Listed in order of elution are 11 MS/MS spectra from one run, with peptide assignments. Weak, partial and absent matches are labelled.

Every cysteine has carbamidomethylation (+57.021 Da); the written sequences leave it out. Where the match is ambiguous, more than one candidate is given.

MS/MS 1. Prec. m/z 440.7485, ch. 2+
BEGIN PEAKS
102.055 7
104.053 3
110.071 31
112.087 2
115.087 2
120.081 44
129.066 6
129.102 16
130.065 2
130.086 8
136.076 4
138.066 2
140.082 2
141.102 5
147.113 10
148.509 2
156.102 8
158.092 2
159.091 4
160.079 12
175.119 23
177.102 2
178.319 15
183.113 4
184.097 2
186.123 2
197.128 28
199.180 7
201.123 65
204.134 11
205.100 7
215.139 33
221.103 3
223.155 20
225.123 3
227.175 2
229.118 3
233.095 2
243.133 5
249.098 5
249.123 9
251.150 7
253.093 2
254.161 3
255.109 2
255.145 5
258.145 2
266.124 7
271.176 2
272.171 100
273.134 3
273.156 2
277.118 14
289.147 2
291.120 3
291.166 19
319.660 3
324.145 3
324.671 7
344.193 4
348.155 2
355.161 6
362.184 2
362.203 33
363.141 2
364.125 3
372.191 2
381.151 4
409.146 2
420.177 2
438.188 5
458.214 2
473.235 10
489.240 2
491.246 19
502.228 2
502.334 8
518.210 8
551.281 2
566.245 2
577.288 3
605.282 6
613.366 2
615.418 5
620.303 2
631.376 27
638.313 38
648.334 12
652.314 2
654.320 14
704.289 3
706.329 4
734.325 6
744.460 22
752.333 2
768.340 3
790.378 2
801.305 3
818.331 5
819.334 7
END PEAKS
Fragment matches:
m/z 147.11: y1
m/z 249.12: b2
m/z 362.20: b3
m/z 491.25: b4
m/z 129.10: y1-18
m/z 130.09: y1-17
m/z 344.19: b3-18
m/z 473.24: b4-18
m/z 102.06: immonium E
m/z 112.09: immonium R-17
m/z 120.08: immonium F
Call: TFLESRK
Est. probability: 35%
Also possible: TFLEITR isolated at M+1 (confidence 15%); TLFETIR isolated at M+1 (confidence 10%)

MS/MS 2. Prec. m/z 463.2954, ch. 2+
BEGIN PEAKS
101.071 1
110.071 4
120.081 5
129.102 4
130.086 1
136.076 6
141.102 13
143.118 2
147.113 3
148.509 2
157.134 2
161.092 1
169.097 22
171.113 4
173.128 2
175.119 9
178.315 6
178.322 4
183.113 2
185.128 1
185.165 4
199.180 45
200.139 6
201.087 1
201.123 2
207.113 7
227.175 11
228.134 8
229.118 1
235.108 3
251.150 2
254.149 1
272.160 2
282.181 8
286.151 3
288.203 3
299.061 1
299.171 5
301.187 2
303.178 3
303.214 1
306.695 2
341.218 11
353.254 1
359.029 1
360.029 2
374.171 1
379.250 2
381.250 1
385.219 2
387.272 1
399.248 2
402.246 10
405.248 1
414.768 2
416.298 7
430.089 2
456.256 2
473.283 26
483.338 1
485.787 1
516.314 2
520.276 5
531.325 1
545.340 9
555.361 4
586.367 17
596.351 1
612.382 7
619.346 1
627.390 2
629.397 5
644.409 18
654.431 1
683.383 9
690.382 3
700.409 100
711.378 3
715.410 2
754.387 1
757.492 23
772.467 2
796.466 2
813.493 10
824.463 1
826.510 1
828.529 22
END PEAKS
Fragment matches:
m/z 147.11: y1
m/z 303.21: y2
m/z 416.30: y3
m/z 545.34: y4
m/z 644.41: y5
m/z 757.49: y6
m/z 379.25: y6^2+
m/z 828.53: y7
m/z 414.77: y7^2+
m/z 169.10: b2
m/z 282.18: b3
m/z 381.25: b4
m/z 129.10: y1-18
m/z 130.09: y1-17
m/z 141.10: a2
m/z 353.25: a4
Call: PALVELRK
Est. probability: 95%
Also possible: none
Molecular formula: C42H76N12O11; Error: +0.6 ppm; Order taken from the database: none

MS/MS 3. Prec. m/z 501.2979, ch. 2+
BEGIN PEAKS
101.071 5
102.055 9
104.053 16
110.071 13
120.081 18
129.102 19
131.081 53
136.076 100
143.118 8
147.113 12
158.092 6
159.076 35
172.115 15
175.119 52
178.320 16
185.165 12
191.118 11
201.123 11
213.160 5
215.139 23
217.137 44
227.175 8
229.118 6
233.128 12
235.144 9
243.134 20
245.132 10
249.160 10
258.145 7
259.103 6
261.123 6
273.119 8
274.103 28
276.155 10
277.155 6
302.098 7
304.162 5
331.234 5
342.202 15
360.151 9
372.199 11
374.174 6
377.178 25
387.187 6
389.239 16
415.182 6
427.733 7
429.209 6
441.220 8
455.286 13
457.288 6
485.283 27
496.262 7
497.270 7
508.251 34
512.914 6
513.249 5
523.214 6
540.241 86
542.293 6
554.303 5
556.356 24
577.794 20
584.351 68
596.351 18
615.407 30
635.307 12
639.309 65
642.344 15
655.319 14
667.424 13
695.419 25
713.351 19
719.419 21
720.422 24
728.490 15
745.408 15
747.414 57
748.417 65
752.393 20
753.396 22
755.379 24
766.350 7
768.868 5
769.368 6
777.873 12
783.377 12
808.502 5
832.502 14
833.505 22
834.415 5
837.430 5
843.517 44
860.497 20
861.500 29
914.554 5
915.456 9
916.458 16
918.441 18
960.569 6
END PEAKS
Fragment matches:
m/z 147.11: y1
m/z 276.16: y2
m/z 389.24: y3
m/z 615.41: y5
m/z 728.49: y6
m/z 843.52: y7
m/z 914.55: y8
m/z 159.08: b2
m/z 274.10: b3
m/z 387.19: b4
m/z 129.10: y1-18
m/z 258.15: y2-18
m/z 131.08: a2
m/z 102.06: immonium E
Call: SADIILLEK
Est. probability: 90%
Also possible: none
Molecular formula: C45H80N10O15; Error: +0.8 ppm; Order taken from the database: none

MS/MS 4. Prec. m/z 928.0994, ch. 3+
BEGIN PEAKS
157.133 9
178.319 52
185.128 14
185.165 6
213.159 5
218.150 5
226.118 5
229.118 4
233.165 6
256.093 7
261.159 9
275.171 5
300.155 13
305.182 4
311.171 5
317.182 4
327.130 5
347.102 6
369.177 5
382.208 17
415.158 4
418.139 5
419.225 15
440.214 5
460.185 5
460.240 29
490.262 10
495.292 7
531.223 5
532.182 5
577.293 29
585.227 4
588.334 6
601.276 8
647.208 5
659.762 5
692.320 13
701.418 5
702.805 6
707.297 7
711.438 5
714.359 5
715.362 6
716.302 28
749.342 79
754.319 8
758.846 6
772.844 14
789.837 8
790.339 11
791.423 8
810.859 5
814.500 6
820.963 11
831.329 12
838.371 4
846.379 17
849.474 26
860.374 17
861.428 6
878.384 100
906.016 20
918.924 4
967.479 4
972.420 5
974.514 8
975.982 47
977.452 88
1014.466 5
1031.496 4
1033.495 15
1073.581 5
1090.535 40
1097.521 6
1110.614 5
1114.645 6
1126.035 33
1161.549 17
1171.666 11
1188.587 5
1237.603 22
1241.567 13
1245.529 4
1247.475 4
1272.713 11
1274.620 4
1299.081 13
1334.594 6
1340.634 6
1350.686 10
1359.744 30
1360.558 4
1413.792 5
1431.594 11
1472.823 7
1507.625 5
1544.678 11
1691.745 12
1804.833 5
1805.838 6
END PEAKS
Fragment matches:
m/z 218.15: y2
m/z 305.18: y3
m/z 419.23: y5
m/z 490.26: y6
m/z 577.29: y7
m/z 692.32: y8
m/z 749.34: y9
m/z 878.38: y10
m/z 977.45: y11
m/z 1090.54: y12
m/z 1237.60: y13
m/z 1350.69: y14
m/z 975.98: y19^2+
m/z 1033.50: y20^2+
m/z 1097.52: y21^2+
m/z 1126.04: y22^2+
m/z 1161.55: y23^2+
m/z 1241.57: y24^2+
m/z 1299.08: y25^2+
m/z 1334.59: y26^2+
m/z 185.13: b2
m/z 300.16: b3
m/z 460.19: b4
m/z 531.22: b5
m/z 716.30: b7
m/z 831.33: b8
m/z 1431.59: b13
m/z 1544.68: b14
m/z 772.84: b14^2+
m/z 1691.75: b15
m/z 846.38: b15^2+
m/z 1804.83: b16
m/z 860.37: y10-18
m/z 707.30: b13-18^2+
m/z 157.13: a2
m/z 185.17: int(LV-28)
m/z 213.16: int(LV)
m/z 229.12: int(VE)
m/z 233.17: int(LF-28)
m/z 261.16: int(LF)
m/z 347.10: int(ADC)
m/z 418.14: int(ADCA)
m/z 601.28: int(PMRSE)
m/z 714.36: int(PMRSEL)
m/z 715.36: int(PMRSEL) 13C
m/z 1805.84: b16 13C
Call: LADCAGQDPMRSELFLVEGDSAGGSAK isolated at M+1
Est. probability: 75%
Also possible: LADCAGQDPM[+15.9949]RAELFLVEGDSAGGSAK isolated at M+1 (confidence 25%)

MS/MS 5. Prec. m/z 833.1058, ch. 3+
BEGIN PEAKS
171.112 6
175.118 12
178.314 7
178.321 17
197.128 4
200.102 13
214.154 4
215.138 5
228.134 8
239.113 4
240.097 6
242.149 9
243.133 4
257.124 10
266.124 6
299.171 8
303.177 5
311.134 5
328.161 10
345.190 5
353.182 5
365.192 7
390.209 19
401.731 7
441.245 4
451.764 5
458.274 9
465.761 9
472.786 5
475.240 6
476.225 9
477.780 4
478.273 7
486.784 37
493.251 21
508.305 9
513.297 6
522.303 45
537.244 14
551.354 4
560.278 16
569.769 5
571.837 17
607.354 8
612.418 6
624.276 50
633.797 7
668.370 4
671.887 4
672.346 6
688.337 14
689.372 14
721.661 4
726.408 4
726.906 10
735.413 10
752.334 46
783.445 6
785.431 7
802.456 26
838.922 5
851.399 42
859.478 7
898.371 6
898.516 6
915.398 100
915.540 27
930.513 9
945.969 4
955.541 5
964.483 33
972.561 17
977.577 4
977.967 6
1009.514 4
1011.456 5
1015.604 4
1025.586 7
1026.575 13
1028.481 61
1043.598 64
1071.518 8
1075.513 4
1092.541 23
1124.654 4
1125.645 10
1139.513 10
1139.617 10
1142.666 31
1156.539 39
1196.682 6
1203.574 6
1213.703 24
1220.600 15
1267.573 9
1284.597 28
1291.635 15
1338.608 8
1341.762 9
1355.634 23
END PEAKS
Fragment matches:
m/z 175.12: y1
m/z 303.18: y2
m/z 390.21: y3
m/z 624.28: y5
m/z 752.33: y6
m/z 915.40: y7
m/z 1028.48: y8
m/z 1156.54: y9
m/z 1284.60: y10
m/z 1355.63: y11
m/z 228.13: b2
m/z 365.19: b3
m/z 493.25: b4
m/z 689.37: b6
m/z 345.19: b6^2+
m/z 802.46: b7
m/z 401.73: b7^2+
m/z 915.54: b8
m/z 458.27: b8^2+
m/z 972.56: b9
m/z 486.78: b9^2+
m/z 1043.60: b10
m/z 522.30: b10^2+
m/z 1142.67: b11
m/z 571.84: b11^2+
m/z 1213.70: b12
m/z 607.35: b12^2+
m/z 1341.76: b13
m/z 735.41: b14^2+
m/z 898.37: y7-17
m/z 1011.46: y8-17
m/z 1139.51: y9-17
m/z 569.77: y9-18^2+
m/z 1267.57: y10-17
m/z 633.80: y10-18^2+
m/z 1338.61: y11-17
m/z 475.24: b4-18
m/z 476.23: b4-17
m/z 672.35: b6-17
m/z 785.43: b7-17
m/z 898.52: b8-17
m/z 955.54: b9-17
m/z 477.78: b9-18^2+
m/z 478.27: b9-17^2+
m/z 1025.59: b10-18
m/z 1026.58: b10-17
m/z 513.30: b10-18^2+
m/z 1124.65: b11-18
m/z 1125.65: b11-17
m/z 1196.68: b12-17
m/z 726.41: b14-18^2+
m/z 726.91: b14-17^2+
m/z 783.45: b15-17^2+
m/z 1015.60: a10
m/z 171.11: int(LG)
m/z 197.13: int(PV)
m/z 200.10: int(AQ)
m/z 214.15: int(QL-28)
m/z 242.15: int(QL)
m/z 257.12: int(QQ)
m/z 266.12: int(HQ)
m/z 299.17: int(VAQ)
m/z 328.16: int(AQQ)
m/z 441.25: int(AQQL)
m/z 551.35: int(PVILGA)
Call: QVHQPVILGAVAQQLYQAM[+31.9898]SQR
Est. probability: 90%
Also possible: none
Molecular formula: C108H177N33O33S; Error: +1.9 ppm; Order taken from the database: Q1-V2, P5-V6, A18-M19

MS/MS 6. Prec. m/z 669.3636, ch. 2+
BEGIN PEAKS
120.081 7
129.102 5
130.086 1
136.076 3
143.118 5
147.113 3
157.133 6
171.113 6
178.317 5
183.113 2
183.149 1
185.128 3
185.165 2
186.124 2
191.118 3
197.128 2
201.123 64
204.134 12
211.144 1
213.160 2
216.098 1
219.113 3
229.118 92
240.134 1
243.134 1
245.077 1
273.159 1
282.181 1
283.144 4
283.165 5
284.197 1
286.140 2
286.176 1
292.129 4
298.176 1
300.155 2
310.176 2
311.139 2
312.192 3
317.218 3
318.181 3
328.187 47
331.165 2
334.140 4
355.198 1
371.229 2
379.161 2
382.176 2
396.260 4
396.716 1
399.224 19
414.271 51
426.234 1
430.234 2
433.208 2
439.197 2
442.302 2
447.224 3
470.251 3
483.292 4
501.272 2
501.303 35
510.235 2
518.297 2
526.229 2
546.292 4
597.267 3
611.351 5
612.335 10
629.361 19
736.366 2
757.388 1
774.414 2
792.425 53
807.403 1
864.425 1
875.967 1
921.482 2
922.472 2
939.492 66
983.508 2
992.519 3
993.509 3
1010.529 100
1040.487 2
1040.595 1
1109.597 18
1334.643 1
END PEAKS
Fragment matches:
m/z 147.11: y1
m/z 204.13: y2
m/z 317.22: y3
m/z 414.27: y4
m/z 501.30: y5
m/z 629.36: y6
m/z 792.43: y7
m/z 396.72: y7^2+
m/z 939.49: y8
m/z 470.25: y8^2+
m/z 1010.53: y9
m/z 1109.60: y10
m/z 229.12: b2
m/z 328.19: b3
m/z 399.22: b4
m/z 546.29: b5
m/z 129.10: y1-18
m/z 130.09: y1-17
m/z 186.12: y2-18
m/z 396.26: y4-18
m/z 483.29: y5-18
m/z 611.35: y6-18
m/z 612.34: y6-17
m/z 774.41: y7-18
m/z 921.48: y8-18
m/z 922.47: y8-17
m/z 992.52: y9-18
m/z 993.51: y9-17
m/z 310.18: b3-18
m/z 201.12: a2
m/z 371.23: a4
m/z 518.30: a5
m/z 143.12: int(VA-28)
m/z 171.11: int(VA)
m/z 183.15: int(PL-28)
m/z 185.17: int(LV-28)
m/z 191.12: int(AF-28)
m/z 211.14: int(PL)
m/z 213.16: int(LV)
m/z 216.10: int(QS)
m/z 219.11: int(AF)
m/z 283.14: int(FY-28)
m/z 284.20: int(LVA)
m/z 292.13: int(YQ)
m/z 298.18: int(SPL)
m/z 311.14: int(FY)
m/z 318.18: int(VAF)
m/z 355.20: int(SPLG)
m/z 379.16: int(YQS)
m/z 382.18: int(AFY)
m/z 426.23: int(QSPL)
m/z 439.20: int(FYQ)
m/z 510.24: int(AFYQ)
m/z 526.23: int(FYQS)
m/z 120.08: immonium F
m/z 136.08: immonium Y
Call: DLVAFYQSPLGK
Est. probability: 90%
Also possible: none
Molecular formula: C63H96N14O18; Error: +7.4 ppm; Order taken from the database: D1-L2

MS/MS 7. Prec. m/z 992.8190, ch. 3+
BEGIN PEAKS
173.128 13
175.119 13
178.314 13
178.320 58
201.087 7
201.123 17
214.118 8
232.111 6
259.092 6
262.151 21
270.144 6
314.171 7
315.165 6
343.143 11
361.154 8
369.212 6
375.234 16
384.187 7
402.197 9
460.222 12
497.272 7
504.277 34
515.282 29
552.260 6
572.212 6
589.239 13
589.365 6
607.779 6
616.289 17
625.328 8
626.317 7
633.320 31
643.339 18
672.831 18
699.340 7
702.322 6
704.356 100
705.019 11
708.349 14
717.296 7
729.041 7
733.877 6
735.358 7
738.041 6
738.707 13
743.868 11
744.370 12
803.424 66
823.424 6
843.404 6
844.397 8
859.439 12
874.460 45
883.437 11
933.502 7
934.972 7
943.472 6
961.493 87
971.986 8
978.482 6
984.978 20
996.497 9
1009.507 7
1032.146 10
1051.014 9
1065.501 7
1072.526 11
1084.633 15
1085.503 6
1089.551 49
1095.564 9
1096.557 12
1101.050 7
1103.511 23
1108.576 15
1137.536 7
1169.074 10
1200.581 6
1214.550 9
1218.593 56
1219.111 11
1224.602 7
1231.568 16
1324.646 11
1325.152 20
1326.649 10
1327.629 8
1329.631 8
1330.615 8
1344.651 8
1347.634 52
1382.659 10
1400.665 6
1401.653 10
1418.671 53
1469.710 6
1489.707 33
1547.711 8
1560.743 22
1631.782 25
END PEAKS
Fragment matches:
m/z 175.12: y1
m/z 262.15: y2
m/z 375.23: y3
m/z 504.28: y4
m/z 633.32: y5
m/z 704.36: y6
m/z 803.42: y7
m/z 874.46: y8
m/z 961.49: y9
m/z 1089.55: y10
m/z 1218.59: y11
m/z 1347.63: y12
m/z 1418.67: y13
m/z 1489.71: y14
m/z 1560.74: y15
m/z 1631.78: y16
m/z 201.12: b2
m/z 402.20: b4
m/z 515.28: b5
m/z 643.34: b6
m/z 1103.51: b10
m/z 1231.57: b11
m/z 1344.65: b12
m/z 616.29: y5-17
m/z 1072.53: y10-17
m/z 1200.58: y11-18
m/z 1329.63: y12-18
m/z 1330.62: y12-17
m/z 1400.67: y13-18
m/z 1401.65: y13-17
m/z 270.14: b3-18
m/z 384.19: b4-18
m/z 497.27: b5-18
m/z 625.33: b6-18
m/z 626.32: b6-17
m/z 843.40: b8-18
m/z 1085.50: b10-18
m/z 1214.55: b11-17
m/z 1326.65: b12-18
m/z 1327.63: b12-17
m/z 1469.71: b14-17
m/z 173.13: a2
m/z 201.09: int(AE)
m/z 214.12: int(AAA)
m/z 259.09: int(EE)
m/z 315.17: int(SNI)
m/z 460.22: int(IQSM)
Call: TVSNIQSMNQQIAAAAEEQSAVAEEISR isolated at M+1
Est. probability: 80%
Also possible: TVSNIQSMNQQIAAAAEQ[+0.9840]QSAVAEEISR isolated at M+1 (confidence 10%)

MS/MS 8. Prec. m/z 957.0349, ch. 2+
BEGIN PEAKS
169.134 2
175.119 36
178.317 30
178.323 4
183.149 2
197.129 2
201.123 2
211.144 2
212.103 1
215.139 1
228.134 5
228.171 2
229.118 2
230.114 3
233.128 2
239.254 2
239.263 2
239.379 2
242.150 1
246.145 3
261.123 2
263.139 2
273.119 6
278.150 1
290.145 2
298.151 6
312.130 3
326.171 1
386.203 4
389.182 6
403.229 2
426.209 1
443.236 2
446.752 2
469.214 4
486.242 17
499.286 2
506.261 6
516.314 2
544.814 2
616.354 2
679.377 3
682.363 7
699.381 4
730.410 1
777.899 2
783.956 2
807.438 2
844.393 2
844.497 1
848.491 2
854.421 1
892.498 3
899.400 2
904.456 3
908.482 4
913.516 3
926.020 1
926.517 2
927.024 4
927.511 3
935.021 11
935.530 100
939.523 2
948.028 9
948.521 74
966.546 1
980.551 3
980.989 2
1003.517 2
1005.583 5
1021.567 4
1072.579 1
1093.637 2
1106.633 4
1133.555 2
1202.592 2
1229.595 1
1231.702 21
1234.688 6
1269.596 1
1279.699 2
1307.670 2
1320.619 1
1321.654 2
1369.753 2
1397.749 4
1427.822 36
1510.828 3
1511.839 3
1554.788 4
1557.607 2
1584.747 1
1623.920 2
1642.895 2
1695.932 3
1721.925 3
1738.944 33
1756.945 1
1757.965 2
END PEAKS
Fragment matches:
m/z 175.12: y1
m/z 290.15: y2
m/z 403.23: y3
m/z 516.31: y4
m/z 679.38: y5
m/z 807.44: y6
m/z 908.48: y7
m/z 1021.57: y8
m/z 1231.70: y10
m/z 616.35: y10^2+
m/z 1427.82: y12
m/z 273.12: b3
m/z 486.24: b5
m/z 682.36: b7
m/z 892.50: b9
m/z 446.75: b9^2+
m/z 1005.58: b10
m/z 1106.63: b11
m/z 1234.69: b12
m/z 1397.75: b13
m/z 699.38: b13^2+
m/z 1510.83: b14
m/z 1623.92: b15
m/z 1738.94: b16
m/z 386.20: y3-17
m/z 499.29: y4-17
m/z 783.96: y13-17^2+
m/z 312.13: b4-18
m/z 469.21: b5-17
m/z 544.81: b11-18^2+
m/z 1721.93: b16-17
m/z 1369.75: a13
m/z 948.03: parent-18^2+
m/z 948.52: parent-17^2+
m/z 169.13: int(PV-28)
m/z 183.15: int(PL-28)
m/z 197.13: int(PV)
m/z 201.12: int(LD-28)
m/z 211.14: int(PL)
m/z 212.10: int(TQ-18)
m/z 215.14: int(LT)
m/z 229.12: int(LD)
m/z 230.11: int(TQ)
m/z 506.26: int(LTQY)
m/z 1511.84: b14 13C
Call: [+43.0058]-GATGRPVPLLTQYLLDR
Est. probability: 30%
Also possible: none

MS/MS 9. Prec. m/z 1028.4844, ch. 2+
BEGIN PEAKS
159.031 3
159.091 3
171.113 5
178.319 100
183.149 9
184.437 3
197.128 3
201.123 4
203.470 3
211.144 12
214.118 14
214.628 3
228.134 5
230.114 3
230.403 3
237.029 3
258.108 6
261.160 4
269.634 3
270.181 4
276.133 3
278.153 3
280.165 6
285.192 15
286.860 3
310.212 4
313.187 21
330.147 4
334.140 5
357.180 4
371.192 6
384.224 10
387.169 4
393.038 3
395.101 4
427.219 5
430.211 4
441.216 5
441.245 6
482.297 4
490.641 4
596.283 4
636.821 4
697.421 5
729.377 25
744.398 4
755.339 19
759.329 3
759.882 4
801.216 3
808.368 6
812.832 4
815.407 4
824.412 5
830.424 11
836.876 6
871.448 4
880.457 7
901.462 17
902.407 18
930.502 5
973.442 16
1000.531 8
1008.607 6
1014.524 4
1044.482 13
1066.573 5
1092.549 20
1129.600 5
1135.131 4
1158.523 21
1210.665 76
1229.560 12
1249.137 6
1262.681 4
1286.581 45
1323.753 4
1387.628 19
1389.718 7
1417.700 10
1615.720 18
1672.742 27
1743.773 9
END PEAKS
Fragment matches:
m/z 278.15: y2
m/z 441.22: y3
m/z 755.34: y6
m/z 902.41: y7
m/z 973.44: y8
m/z 1044.48: y9
m/z 1158.52: y10
m/z 1229.56: y11
m/z 1286.58: y12
m/z 1387.63: y13
m/z 1615.72: y15
m/z 808.37: y15^2+
m/z 1672.74: y16
m/z 836.88: y16^2+
m/z 1743.77: y17
m/z 214.12: b2
m/z 313.19: b3
m/z 384.22: b4
m/z 441.25: b5
m/z 285.19: a3
m/z 228.13: int(GVA)
m/z 230.11: int(TGA)
m/z 276.13: int(AFG)
m/z 330.15: int(PMT)
m/z 334.14: int(FGE)
m/z 387.17: int(GPMT)
Call: [+43.0058]-IGVAGPMTGANAAFGEQYMK
Est. probability: 80%
Also possible: none

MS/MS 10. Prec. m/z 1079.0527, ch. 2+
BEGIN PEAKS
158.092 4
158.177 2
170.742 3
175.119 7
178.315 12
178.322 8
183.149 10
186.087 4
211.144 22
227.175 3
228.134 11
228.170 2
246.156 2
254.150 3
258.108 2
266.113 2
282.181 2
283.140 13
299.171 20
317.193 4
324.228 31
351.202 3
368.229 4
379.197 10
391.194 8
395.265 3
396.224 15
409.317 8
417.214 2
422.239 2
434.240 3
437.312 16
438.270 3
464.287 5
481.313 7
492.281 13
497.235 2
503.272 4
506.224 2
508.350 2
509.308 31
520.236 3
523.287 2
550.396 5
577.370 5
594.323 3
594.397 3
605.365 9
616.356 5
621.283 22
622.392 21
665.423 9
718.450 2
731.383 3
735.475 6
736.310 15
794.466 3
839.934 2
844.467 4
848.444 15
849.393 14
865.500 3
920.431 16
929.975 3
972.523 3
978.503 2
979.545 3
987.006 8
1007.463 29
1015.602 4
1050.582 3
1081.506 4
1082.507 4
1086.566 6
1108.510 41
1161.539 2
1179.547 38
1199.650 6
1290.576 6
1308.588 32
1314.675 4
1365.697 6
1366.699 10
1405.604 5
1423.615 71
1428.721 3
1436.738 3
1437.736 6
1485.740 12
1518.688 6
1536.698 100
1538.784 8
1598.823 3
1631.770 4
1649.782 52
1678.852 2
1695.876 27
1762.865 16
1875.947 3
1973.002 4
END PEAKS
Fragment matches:
m/z 175.12: y1
m/z 246.16: y2
m/z 317.19: y3
m/z 503.27: y4
m/z 616.36: y5
m/z 731.38: y6
m/z 844.47: y7
m/z 972.52: y8
m/z 1086.57: y9
m/z 1199.65: y10
m/z 1314.68: y11
m/z 1428.72: y12
m/z 1485.74: y13
m/z 1598.82: y14
m/z 1695.88: y15
m/z 848.44: y15^2+
m/z 929.98: y16^2+
m/z 228.13: b2
m/z 299.17: b3
m/z 158.09: y1-17
m/z 1678.85: y15-17
m/z 839.93: y15-17^2+
Call: LNAYPLGNDLNQLDLWAAR
Est. probability: 90%
Also possible: none
Molecular formula: C97H149N27O29; Error: -4.9 ppm; Order taken from the database: L1-N2

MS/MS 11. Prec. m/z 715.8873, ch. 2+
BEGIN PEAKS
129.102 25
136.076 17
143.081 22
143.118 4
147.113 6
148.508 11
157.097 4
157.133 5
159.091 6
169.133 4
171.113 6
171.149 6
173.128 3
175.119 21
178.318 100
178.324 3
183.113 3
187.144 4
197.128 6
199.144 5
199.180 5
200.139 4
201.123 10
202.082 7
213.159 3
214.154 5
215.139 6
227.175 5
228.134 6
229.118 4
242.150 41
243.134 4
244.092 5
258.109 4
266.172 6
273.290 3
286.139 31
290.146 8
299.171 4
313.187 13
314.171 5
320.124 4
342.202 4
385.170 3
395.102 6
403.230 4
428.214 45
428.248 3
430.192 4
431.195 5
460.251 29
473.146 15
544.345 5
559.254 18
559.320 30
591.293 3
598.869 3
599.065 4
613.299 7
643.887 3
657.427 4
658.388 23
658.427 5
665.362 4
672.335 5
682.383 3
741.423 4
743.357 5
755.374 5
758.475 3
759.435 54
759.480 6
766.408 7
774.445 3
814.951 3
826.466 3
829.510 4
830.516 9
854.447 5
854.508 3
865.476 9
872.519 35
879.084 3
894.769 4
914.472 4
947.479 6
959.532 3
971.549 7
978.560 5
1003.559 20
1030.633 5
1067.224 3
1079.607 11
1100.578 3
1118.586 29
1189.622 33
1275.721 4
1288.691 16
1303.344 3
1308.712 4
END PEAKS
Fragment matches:
m/z 175.12: y1
m/z 290.15: y2
m/z 403.23: y3
m/z 460.25: y4
m/z 559.32: y5
m/z 658.39: y6
m/z 759.44: y7
m/z 872.52: y8
m/z 1003.56: y9
m/z 1118.59: y10
m/z 1189.62: y11
m/z 1288.69: y12
m/z 143.08: b1
m/z 242.15: b2
m/z 313.19: b3
m/z 428.21: b4
m/z 559.25: b5
m/z 672.34: b6
m/z 741.42: y7-18
m/z 854.51: y8-18
m/z 428.25: y8-17^2+
m/z 1100.58: y10-18
m/z 755.37: b7-18
m/z 854.45: b8-18
m/z 214.15: a2
m/z 129.10: int(VG-28)
m/z 143.12: int(VA-28)
m/z 157.10: int(VG)
m/z 171.11: int(VA)
m/z 171.15: int(VV-28)
m/z 173.13: int(TV-28)
m/z 183.11: int(TV-18)
m/z 187.14: int(LT-28)
m/z 197.13: int(LT-18)
m/z 199.14: int(VV)
m/z 201.12: int(TV)
m/z 215.14: int(LT)
m/z 229.12: int(ID)
m/z 286.14: int(VAD)
m/z 431.20: int(ADML)
Call: [+43.0058]-VVADMLTVVGIDR
Est. probability: 90%
Also possible: none
Molecular formula: C61H107N17O20S; Error: +0.1 ppm; Order taken from the database: none

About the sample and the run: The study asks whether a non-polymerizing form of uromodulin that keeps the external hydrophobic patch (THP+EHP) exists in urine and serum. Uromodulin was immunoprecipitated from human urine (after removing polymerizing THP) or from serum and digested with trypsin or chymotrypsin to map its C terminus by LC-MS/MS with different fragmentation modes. Experimental condition: organism: Homo sapiens; method: Orbitrap Fusion Lumos, trypsin digest, EThcD. Digestion: trypsin. Precursors were fragmented using HCD.